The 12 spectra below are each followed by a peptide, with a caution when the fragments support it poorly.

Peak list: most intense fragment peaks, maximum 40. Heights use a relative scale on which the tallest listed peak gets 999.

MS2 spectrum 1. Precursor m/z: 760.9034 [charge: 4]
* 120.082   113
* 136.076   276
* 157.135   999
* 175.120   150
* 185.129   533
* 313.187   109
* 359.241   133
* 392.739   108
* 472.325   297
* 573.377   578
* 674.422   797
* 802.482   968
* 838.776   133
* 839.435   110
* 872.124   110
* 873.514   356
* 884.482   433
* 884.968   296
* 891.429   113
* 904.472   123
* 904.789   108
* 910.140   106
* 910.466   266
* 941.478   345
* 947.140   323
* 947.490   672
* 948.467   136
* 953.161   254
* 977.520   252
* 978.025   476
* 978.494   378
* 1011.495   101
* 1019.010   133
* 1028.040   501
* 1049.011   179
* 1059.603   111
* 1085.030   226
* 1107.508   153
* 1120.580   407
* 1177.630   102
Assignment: ALQNTC(+57.02)LK(+57.02)TWGGRPENVNAAQTTLLAR (likely)
Interpreted peaks:
* 120.082   113 (unassigned)
* 136.076   276 (unassigned)
* 157.135   999 (a2)
* 175.120   150 (y1)
* 185.129   533 (b2)
* 313.187   109 (b3)
* 359.241   133 (y3)
* 392.739   108 (y7-H2O++)
* 472.325   297 (y4)
* 573.377   578 (y5)
* 674.422   797 (y6)
* 802.482   968 (y7)
* 838.776   133 (unassigned)
* 839.435   110 (unassigned)
* 872.124   110 (y23+++)
* 873.514   356 (y8)
* 884.482   433 (y17++)
* 884.968   296 (unassigned)
* 891.429   113 (unassigned)
* 904.472   123 (unassigned)
* 904.789   108 (unassigned)
* 910.140   106 (y24+++)
* 910.466   266 (unassigned)
* 941.478   345 (unassigned)
* 947.140   323 (unassigned)
* 947.490   672 (unassigned)
* 948.467   136 (unassigned)
* 953.161   254 (unassigned)
* 977.520   252 (y18++)
* 978.025   476 (y18++ isotope)
* 978.494   378 (unassigned)
* 1011.495   101 (unassigned)
* 1019.010   133 (unassigned)
* 1028.040   501 (y19++)
* 1049.011   179 (b18++)
* 1059.603   111 (unassigned)
* 1085.030   226 (unassigned)
* 1107.508   153 (unassigned)
* 1120.580   407 (unassigned)
* 1177.630   102 (unassigned)

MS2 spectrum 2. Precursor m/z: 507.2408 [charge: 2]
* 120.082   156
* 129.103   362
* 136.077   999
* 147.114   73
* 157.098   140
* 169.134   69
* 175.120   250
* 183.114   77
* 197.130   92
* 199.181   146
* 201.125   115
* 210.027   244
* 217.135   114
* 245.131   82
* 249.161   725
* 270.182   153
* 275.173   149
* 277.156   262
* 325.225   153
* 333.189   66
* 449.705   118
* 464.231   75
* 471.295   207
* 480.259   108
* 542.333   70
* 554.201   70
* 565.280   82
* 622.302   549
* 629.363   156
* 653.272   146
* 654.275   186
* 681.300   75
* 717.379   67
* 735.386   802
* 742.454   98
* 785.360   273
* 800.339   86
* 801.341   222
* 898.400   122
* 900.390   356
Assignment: IDSW(+31.99)FGTR (probable)
Interpreted peaks:
* 120.082   156 (immonium F)
* 129.103   362 (unassigned)
* 136.077   999 (unassigned)
* 147.114   73 (unassigned)
* 157.098   140 (unassigned)
* 169.134   69 (unassigned)
* 175.120   250 (y1)
* 183.114   77 (unassigned)
* 197.130   92 (unassigned)
* 199.181   146 (unassigned)
* 201.125   115 (a2)
* 210.027   244 (unassigned)
* 217.135   114 (unassigned)
* 245.131   82 (unassigned)
* 249.161   725 (unassigned)
* 270.182   153 (unassigned)
* 275.173   149 (unassigned)
* 277.156   262 (unassigned)
* 325.225   153 (unassigned)
* 333.189   66 (y3)
* 449.705   118 (unassigned)
* 464.231   75 (unassigned)
* 471.295   207 (unassigned)
* 480.259   108 (y4)
* 542.333   70 (unassigned)
* 554.201   70 (unassigned)
* 565.280   82 (unassigned)
* 622.302   549 (unassigned)
* 629.363   156 (unassigned)
* 653.272   146 (unassigned)
* 654.275   186 (unassigned)
* 681.300   75 (unassigned)
* 717.379   67 (unassigned)
* 735.386   802 (unassigned)
* 742.454   98 (unassigned)
* 785.360   273 (y6)
* 800.339   86 (unassigned)
* 801.341   222 (unassigned)
* 898.400   122 (unassigned)
* 900.390   356 (y7)

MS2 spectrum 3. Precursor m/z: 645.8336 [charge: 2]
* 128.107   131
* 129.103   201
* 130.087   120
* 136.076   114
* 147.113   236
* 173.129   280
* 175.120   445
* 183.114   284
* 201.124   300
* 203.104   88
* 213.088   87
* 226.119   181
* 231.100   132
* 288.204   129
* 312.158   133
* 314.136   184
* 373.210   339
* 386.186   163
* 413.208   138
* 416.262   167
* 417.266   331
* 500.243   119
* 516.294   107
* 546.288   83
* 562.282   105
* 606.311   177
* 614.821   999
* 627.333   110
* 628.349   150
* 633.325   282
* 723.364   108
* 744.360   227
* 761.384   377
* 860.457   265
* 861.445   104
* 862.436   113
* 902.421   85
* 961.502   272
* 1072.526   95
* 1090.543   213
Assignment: VTETVQANS(+27.99)SVK (possible) or VTETVQANSS(+27.99)VK (possible)
Interpreted peaks (first sequence):
* 128.107   131 (unassigned)
* 129.103   201 (y1-H2O)
* 130.087   120 (y1-NH3)
* 136.076   114 (unassigned)
* 147.113   236 (y1)
* 173.129   280 (a2)
* 175.120   445 (unassigned)
* 183.114   284 (b2-H2O)
* 201.124   300 (b2)
* 203.104   88 (int(TE-CO))
* 213.088   87 (int(TE-H2O))
* 226.119   181 (unassigned)
* 231.100   132 (int(TE))
* 288.204   129 (unassigned)
* 312.158   133 (b3-H2O)
* 314.136   184 (unassigned)
* 373.210   339 (unassigned)
* 386.186   163 (unassigned)
* 413.208   138 (b4-H2O)
* 416.262   167 (unassigned)
* 417.266   331 (unassigned)
* 500.243   119 (unassigned)
* 516.294   107 (unassigned)
* 546.288   83 (unassigned)
* 562.282   105 (y5)
* 606.311   177 (unassigned)
* 614.821   999 (unassigned)
* 627.333   110 (unassigned)
* 628.349   150 (unassigned)
* 633.325   282 (y6)
* 723.364   108 (unassigned)
* 744.360   227 (y7-NH3)
* 761.384   377 (y7)
* 860.457   265 (y8)
* 861.445   104 (unassigned)
* 862.436   113 (unassigned)
* 902.421   85 (unassigned)
* 961.502   272 (y9)
* 1072.526   95 (y10-H2O)
* 1090.543   213 (y10)

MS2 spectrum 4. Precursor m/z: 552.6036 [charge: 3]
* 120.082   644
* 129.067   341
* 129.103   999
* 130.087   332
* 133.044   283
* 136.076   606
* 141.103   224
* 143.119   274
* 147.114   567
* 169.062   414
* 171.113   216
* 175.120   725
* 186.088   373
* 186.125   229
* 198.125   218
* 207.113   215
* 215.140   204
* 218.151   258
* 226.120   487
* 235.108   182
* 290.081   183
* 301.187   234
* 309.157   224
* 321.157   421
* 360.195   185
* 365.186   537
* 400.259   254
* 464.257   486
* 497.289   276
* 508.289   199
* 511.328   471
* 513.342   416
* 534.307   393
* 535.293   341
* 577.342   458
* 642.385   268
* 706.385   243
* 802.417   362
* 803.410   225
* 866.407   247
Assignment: GQGK(+57.02)SFQC(+57.02)ELVM(+15.99)AK (likely)
Interpreted peaks:
* 120.082   644 (immonium F)
* 129.067   341 (unassigned)
* 129.103   999 (y1-H2O)
* 130.087   332 (y1-NH3)
* 133.044   283 (immonium C(cam))
* 136.076   606 (unassigned)
* 141.103   224 (unassigned)
* 143.119   274 (unassigned)
* 147.114   567 (y1)
* 169.062   414 (b2-NH3)
* 171.113   216 (unassigned)
* 175.120   725 (unassigned)
* 186.088   373 (b2)
* 186.125   229 (unassigned)
* 198.125   218 (unassigned)
* 207.113   215 (unassigned)
* 215.140   204 (unassigned)
* 218.151   258 (y2)
* 226.120   487 (unassigned)
* 235.108   182 (unassigned)
* 290.081   183 (unassigned)
* 301.187   234 (y3-CH4SO)
* 309.157   224 (unassigned)
* 321.157   421 (unassigned)
* 360.195   185 (int(LVM(+15.99)))
* 365.186   537 (y3)
* 400.259   254 (y4-CH4SO)
* 464.257   486 (y4)
* 497.289   276 (unassigned)
* 508.289   199 (unassigned)
* 511.328   471 (unassigned)
* 513.342   416 (y5-CH4SO)
* 534.307   393 (unassigned)
* 535.293   341 (unassigned)
* 577.342   458 (y5)
* 642.385   268 (y6-CH4SO)
* 706.385   243 (y6)
* 802.417   362 (y7-CH4SO)
* 803.410   225 (unassigned)
* 866.407   247 (y7)

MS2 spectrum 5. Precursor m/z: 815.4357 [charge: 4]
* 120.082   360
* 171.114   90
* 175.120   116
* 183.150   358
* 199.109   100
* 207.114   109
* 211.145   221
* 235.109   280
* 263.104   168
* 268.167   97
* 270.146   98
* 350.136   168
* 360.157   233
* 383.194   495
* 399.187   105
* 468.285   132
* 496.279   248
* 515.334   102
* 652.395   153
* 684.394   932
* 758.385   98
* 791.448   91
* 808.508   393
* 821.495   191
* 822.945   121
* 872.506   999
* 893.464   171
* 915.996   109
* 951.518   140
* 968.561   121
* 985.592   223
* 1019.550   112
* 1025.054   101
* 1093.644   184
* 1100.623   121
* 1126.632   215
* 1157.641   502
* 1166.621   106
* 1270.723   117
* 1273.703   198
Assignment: none found

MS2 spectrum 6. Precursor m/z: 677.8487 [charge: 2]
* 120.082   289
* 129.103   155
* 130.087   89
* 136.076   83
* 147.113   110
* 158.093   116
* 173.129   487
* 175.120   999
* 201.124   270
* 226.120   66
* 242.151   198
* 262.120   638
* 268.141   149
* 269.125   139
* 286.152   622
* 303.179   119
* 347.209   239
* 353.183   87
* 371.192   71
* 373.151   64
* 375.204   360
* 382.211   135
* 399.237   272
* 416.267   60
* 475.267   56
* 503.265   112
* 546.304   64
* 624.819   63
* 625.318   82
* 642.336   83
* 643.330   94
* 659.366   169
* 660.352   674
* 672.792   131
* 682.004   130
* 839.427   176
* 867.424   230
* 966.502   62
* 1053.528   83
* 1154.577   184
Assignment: TVTSVGGAGTYS(+27.99)VK (unlikely) or TVTSVGGAGT(+27.99)YSVK (unlikely)
Interpreted peaks (first sequence):
* 120.082   289 (unassigned)
* 129.103   155 (y1-H2O)
* 130.087   89 (y1-NH3)
* 136.076   83 (immonium Y)
* 147.113   110 (y1)
* 158.093   116 (unassigned)
* 173.129   487 (a2)
* 175.120   999 (unassigned)
* 201.124   270 (b2)
* 226.120   66 (unassigned)
* 242.151   198 (unassigned)
* 262.120   638 (unassigned)
* 268.141   149 (unassigned)
* 269.125   139 (unassigned)
* 286.152   622 (unassigned)
* 303.179   119 (unassigned)
* 347.209   239 (unassigned)
* 353.183   87 (unassigned)
* 371.192   71 (b4-H2O)
* 373.151   64 (unassigned)
* 375.204   360 (unassigned)
* 382.211   135 (unassigned)
* 399.237   272 (unassigned)
* 416.267   60 (unassigned)
* 475.267   56 (unassigned)
* 503.265   112 (unassigned)
* 546.304   64 (unassigned)
* 624.819   63 (unassigned)
* 625.318   82 (y5)
* 642.336   83 (unassigned)
* 643.330   94 (unassigned)
* 659.366   169 (unassigned)
* 660.352   674 (unassigned)
* 672.792   131 (unassigned)
* 682.004   130 (unassigned)
* 839.427   176 (unassigned)
* 867.424   230 (y9)
* 966.502   62 (y10)
* 1053.528   83 (y11)
* 1154.577   184 (y12)

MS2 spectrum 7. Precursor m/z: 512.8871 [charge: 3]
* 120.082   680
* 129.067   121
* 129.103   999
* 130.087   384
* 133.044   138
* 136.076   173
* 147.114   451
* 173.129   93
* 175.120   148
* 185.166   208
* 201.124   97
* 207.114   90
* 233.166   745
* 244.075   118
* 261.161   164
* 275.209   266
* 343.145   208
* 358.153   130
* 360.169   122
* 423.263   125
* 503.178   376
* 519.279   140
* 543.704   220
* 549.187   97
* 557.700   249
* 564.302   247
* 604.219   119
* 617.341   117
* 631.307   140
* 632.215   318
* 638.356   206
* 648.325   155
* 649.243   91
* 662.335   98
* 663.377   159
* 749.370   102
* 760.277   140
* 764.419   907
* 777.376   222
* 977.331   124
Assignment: M(+15.99)NVC(+57.02)E(-18.01)QC(+57.02)GHYLK (possible)
Interpreted peaks:
* 120.082   680 (unassigned)
* 129.067   121 (unassigned)
* 129.103   999 (y1-H2O)
* 130.087   384 (y1-NH3)
* 133.044   138 (immonium C(cam))
* 136.076   173 (immonium Y)
* 147.114   451 (y1)
* 173.129   93 (unassigned)
* 175.120   148 (unassigned)
* 185.166   208 (unassigned)
* 201.124   97 (unassigned)
* 207.114   90 (unassigned)
* 233.166   745 (unassigned)
* 244.075   118 (b2-H2O)
* 261.161   164 (unassigned)
* 275.209   266 (unassigned)
* 343.145   208 (b3-H2O)
* 358.153   130 (int(GHY))
* 360.169   122 (unassigned)
* 423.263   125 (y3)
* 503.178   376 (b4-H2O)
* 519.279   140 (unassigned)
* 543.704   220 (unassigned)
* 549.187   97 (b9-NH3++)
* 557.700   249 (b9++)
* 564.302   247 (unassigned)
* 604.219   119 (unassigned)
* 617.341   117 (y5)
* 631.307   140 (unassigned)
* 632.215   318 (b5)
* 638.356   206 (unassigned)
* 648.325   155 (unassigned)
* 649.243   91 (unassigned)
* 662.335   98 (unassigned)
* 663.377   159 (unassigned)
* 749.370   102 (unassigned)
* 760.277   140 (b6)
* 764.419   907 (unassigned)
* 777.376   222 (y6)
* 977.331   124 (b8)

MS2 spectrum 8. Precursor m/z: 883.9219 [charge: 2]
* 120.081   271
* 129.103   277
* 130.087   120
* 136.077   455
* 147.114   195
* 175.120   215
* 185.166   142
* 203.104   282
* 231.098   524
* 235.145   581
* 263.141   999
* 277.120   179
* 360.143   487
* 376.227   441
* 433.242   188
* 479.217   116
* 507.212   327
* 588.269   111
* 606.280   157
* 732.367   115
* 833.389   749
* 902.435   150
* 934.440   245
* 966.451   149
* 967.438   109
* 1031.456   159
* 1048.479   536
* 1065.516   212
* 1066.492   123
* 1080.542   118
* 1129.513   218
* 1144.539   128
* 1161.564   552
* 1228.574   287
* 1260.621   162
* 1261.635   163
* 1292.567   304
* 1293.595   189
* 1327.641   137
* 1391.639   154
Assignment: TEEFVINTPC(+71.04)ESAQK (likely)
Interpreted peaks:
* 120.081   271 (immonium F)
* 129.103   277 (y1-H2O)
* 130.087   120 (y1-NH3)
* 136.077   455 (unassigned)
* 147.114   195 (y1)
* 175.120   215 (unassigned)
* 185.166   142 (unassigned)
* 203.104   282 (a2)
* 231.098   524 (b2)
* 235.145   581 (unassigned)
* 263.141   999 (unassigned)
* 277.120   179 (int(EF))
* 360.143   487 (b3)
* 376.227   441 (unassigned)
* 433.242   188 (y4)
* 479.217   116 (a4)
* 507.212   327 (b4)
* 588.269   111 (b5-H2O)
* 606.280   157 (b5)
* 732.367   115 (unassigned)
* 833.389   749 (y7)
* 902.435   150 (unassigned)
* 934.440   245 (b8)
* 966.451   149 (unassigned)
* 967.438   109 (unassigned)
* 1031.456   159 (y9-NH3)
* 1048.479   536 (y9)
* 1065.516   212 (unassigned)
* 1066.492   123 (unassigned)
* 1080.542   118 (unassigned)
* 1129.513   218 (unassigned)
* 1144.539   128 (y10-NH3)
* 1161.564   552 (y10)
* 1228.574   287 (unassigned)
* 1260.621   162 (y11)
* 1261.635   163 (y11 isotope)
* 1292.567   304 (unassigned)
* 1293.595   189 (unassigned)
* 1327.641   137 (unassigned)
* 1391.639   154 (unassigned)

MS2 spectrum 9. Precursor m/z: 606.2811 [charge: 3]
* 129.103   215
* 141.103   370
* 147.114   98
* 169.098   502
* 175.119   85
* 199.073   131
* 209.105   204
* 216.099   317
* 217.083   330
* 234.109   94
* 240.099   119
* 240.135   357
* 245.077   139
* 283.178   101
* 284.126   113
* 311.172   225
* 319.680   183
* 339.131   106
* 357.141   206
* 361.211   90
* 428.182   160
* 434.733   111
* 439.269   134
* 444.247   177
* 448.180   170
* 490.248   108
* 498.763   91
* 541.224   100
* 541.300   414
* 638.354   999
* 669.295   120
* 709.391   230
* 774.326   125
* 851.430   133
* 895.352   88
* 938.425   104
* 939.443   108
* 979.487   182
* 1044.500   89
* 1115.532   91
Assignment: ESSAAASDSSSQAPPPAEK (probable)
Interpreted peaks:
* 129.103   215 (y1-H2O)
* 141.103   370 (unassigned)
* 147.114   98 (y1)
* 169.098   502 (unassigned)
* 175.119   85 (unassigned)
* 199.073   131 (b2-H2O)
* 209.105   204 (unassigned)
* 216.099   317 (unassigned)
* 217.083   330 (b2)
* 234.109   94 (unassigned)
* 240.099   119 (unassigned)
* 240.135   357 (unassigned)
* 245.077   139 (unassigned)
* 283.178   101 (unassigned)
* 284.126   113 (unassigned)
* 311.172   225 (unassigned)
* 319.680   183 (y6++)
* 339.131   106 (unassigned)
* 357.141   206 (b4-H2O)
* 361.211   90 (unassigned)
* 428.182   160 (b5-H2O)
* 434.733   111 (unassigned)
* 439.269   134 (unassigned)
* 444.247   177 (y4)
* 448.180   170 (unassigned)
* 490.248   108 (unassigned)
* 498.763   91 (unassigned)
* 541.224   100 (unassigned)
* 541.300   414 (y5)
* 638.354   999 (y6)
* 669.295   120 (unassigned)
* 709.391   230 (y7)
* 774.326   125 (unassigned)
* 851.430   133 (unassigned)
* 895.352   88 (unassigned)
* 938.425   104 (unassigned)
* 939.443   108 (unassigned)
* 979.487   182 (unassigned)
* 1044.500   89 (unassigned)
* 1115.532   91 (unassigned)

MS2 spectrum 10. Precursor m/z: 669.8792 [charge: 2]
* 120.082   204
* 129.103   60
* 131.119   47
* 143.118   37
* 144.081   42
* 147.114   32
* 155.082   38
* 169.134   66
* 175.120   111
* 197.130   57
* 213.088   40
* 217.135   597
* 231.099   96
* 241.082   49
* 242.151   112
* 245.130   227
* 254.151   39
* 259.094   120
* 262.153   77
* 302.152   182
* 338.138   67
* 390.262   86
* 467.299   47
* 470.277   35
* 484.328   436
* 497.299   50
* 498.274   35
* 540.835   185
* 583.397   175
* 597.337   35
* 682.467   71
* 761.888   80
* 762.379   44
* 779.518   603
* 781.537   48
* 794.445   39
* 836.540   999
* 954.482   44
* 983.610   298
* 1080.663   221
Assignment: EEPFGPVVPVLR (confident)
Interpreted peaks:
* 120.082   204 (immonium F)
* 129.103   60 (unassigned)
* 131.119   47 (unassigned)
* 143.118   37 (unassigned)
* 144.081   42 (unassigned)
* 147.114   32 (unassigned)
* 155.082   38 (int(GP))
* 169.134   66 (int(PV-CO))
* 175.120   111 (y1)
* 197.130   57 (int(PV))
* 213.088   40 (unassigned)
* 217.135   597 (int(PF-CO))
* 231.099   96 (a2)
* 241.082   49 (b2-H2O)
* 242.151   112 (unassigned)
* 245.130   227 (int(PF))
* 254.151   39 (int(GPV))
* 259.094   120 (b2)
* 262.153   77 (unassigned)
* 302.152   182 (int(PFG))
* 338.138   67 (b3-H2O)
* 390.262   86 (y7++)
* 467.299   47 (y4-NH3)
* 470.277   35 (unassigned)
* 484.328   436 (y4)
* 497.299   50 (unassigned)
* 498.274   35 (int(PFGPV))
* 540.835   185 (y10++)
* 583.397   175 (y5)
* 597.337   35 (unassigned)
* 682.467   71 (y6)
* 761.888   80 (unassigned)
* 762.379   44 (unassigned)
* 779.518   603 (y7)
* 781.537   48 (unassigned)
* 794.445   39 (unassigned)
* 836.540   999 (y8)
* 954.482   44 (unassigned)
* 983.610   298 (y9)
* 1080.663   221 (y10)

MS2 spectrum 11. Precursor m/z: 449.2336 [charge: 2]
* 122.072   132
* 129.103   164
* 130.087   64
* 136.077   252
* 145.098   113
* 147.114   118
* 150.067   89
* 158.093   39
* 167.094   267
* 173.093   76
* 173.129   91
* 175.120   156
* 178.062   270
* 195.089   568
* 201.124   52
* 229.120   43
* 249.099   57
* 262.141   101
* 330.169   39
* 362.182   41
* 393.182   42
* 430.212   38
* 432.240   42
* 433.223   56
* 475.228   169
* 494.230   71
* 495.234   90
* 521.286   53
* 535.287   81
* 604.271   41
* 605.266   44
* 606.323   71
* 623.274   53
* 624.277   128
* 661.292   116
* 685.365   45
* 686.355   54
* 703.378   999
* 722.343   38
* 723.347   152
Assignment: GHPASTATR (confident)
Interpreted peaks:
* 122.072   132 (unassigned)
* 129.103   164 (unassigned)
* 130.087   64 (unassigned)
* 136.077   252 (unassigned)
* 145.098   113 (int(TA-CO))
* 147.114   118 (unassigned)
* 150.067   89 (unassigned)
* 158.093   39 (y1-NH3)
* 167.094   267 (a2)
* 173.093   76 (int(TA))
* 173.129   91 (unassigned)
* 175.120   156 (y1)
* 178.062   270 (unassigned)
* 195.089   568 (b2)
* 201.124   52 (unassigned)
* 229.120   43 (unassigned)
* 249.099   57 (unassigned)
* 262.141   101 (unassigned)
* 330.169   39 (unassigned)
* 362.182   41 (unassigned)
* 393.182   42 (unassigned)
* 430.212   38 (unassigned)
* 432.240   42 (unassigned)
* 433.223   56 (unassigned)
* 475.228   169 (unassigned)
* 494.230   71 (unassigned)
* 495.234   90 (unassigned)
* 521.286   53 (unassigned)
* 535.287   81 (y5)
* 604.271   41 (unassigned)
* 605.266   44 (unassigned)
* 606.323   71 (y6)
* 623.274   53 (unassigned)
* 624.277   128 (unassigned)
* 661.292   116 (unassigned)
* 685.365   45 (y7-H2O)
* 686.355   54 (y7-NH3)
* 703.378   999 (y7)
* 722.343   38 (unassigned)
* 723.347   152 (b8)

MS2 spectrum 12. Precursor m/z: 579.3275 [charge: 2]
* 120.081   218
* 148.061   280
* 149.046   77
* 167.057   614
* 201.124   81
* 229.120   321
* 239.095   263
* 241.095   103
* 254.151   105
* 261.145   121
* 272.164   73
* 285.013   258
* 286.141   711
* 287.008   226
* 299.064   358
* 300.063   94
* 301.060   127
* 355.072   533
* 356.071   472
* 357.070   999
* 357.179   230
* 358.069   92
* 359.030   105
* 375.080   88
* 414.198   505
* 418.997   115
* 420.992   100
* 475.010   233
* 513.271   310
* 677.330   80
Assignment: (+27.99)-TVGAGVIGTILE (probable)
Interpreted peaks:
* 120.081   218 (unassigned)
* 148.061   280 (y1)
* 149.046   77 (unassigned)
* 167.057   614 (unassigned)
* 201.124   81 (a2)
* 229.120   321 (b2)
* 239.095   263 (unassigned)
* 241.095   103 (unassigned)
* 254.151   105 (int(IGT-H2O))
* 261.145   121 (y2)
* 272.164   73 (int(IGT))
* 285.013   258 (unassigned)
* 286.141   711 (b3)
* 287.008   226 (unassigned)
* 299.064   358 (unassigned)
* 300.063   94 (unassigned)
* 301.060   127 (unassigned)
* 355.072   533 (unassigned)
* 356.071   472 (unassigned)
* 357.070   999 (unassigned)
* 357.179   230 (b4)
* 358.069   92 (unassigned)
* 359.030   105 (unassigned)
* 375.080   88 (unassigned)
* 414.198   505 (b5)
* 418.997   115 (unassigned)
* 420.992   100 (unassigned)
* 475.010   233 (unassigned)
* 513.271   310 (b6)
* 677.330   80 (unassigned)

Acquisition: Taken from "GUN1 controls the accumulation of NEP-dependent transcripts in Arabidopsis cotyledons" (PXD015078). This sample is of Arabidopsis thaliana origin. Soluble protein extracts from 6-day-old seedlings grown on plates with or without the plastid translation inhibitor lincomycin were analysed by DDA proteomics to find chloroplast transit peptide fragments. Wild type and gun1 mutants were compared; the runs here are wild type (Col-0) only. The sample was digested using trypsin. Instrument | Q Exactive.